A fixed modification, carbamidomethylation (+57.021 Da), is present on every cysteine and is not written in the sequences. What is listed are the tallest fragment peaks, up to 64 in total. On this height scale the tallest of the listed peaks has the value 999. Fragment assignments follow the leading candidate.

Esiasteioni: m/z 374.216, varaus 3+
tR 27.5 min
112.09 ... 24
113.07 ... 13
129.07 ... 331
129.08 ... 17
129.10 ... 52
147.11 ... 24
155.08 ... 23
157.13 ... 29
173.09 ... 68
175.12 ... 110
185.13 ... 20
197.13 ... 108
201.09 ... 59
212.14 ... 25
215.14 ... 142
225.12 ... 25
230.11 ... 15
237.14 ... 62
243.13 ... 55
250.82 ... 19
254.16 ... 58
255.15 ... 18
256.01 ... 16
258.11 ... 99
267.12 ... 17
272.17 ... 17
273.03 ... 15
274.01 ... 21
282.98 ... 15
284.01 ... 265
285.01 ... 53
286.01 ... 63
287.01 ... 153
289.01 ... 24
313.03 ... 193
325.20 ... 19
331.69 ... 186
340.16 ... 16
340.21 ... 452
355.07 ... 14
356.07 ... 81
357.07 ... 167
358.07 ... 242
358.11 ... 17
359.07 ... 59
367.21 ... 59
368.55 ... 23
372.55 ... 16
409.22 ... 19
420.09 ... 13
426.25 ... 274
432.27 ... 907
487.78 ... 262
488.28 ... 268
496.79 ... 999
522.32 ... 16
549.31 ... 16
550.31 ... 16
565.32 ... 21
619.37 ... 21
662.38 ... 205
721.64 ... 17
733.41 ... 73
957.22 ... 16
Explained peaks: 496.79 [y_9++], 432.27 [y_8++], 340.21 [y_6++], 129.07 [b_2+], 426.25 [y_4+], 488.28 [y_9-H2O++ 13C], 487.78 [y_9-H2O++], 662.38 [y_6-NH3+], 331.69 [y_6-NH3++], 215.14 [internal-EL-CO], 175.12 [y_1+], 258.11 [b_3+], 733.41 [y_7-NH3+], 173.09 [internal-AE-CO], 367.21 [y_7-NH3++], 201.09 [internal-AE], 254.16 [y_2-H2O+], 243.13 [internal-EL], 157.13 [internal-LA-CO], 225.12 [internal-EL-H2O], 112.09 [R-NH3 immonium], 155.08 [internal-PG], 565.32 [y_5-NH3+], 185.13 [internal-LA], 325.20 [internal-APR], 409.22 [y_4-NH3+], 255.15 [y_2-NH3+], 272.17 [y_2+], 230.11 [a_3+]
Best hit: GAELAPRPGPR
Estimated confidence: 0.99
PTMs: none
Calculated monoisotopic mass: 1119.6149 Da
Taxon: Homo sapiens
Neutral mass: 1119.626 Da
Stretches of unproven order: G1-A2, L4-A5, P6-R7, P8-G9

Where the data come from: In terms of species, the sample is from Homo sapiens. The data were collected using HCD fragmentation.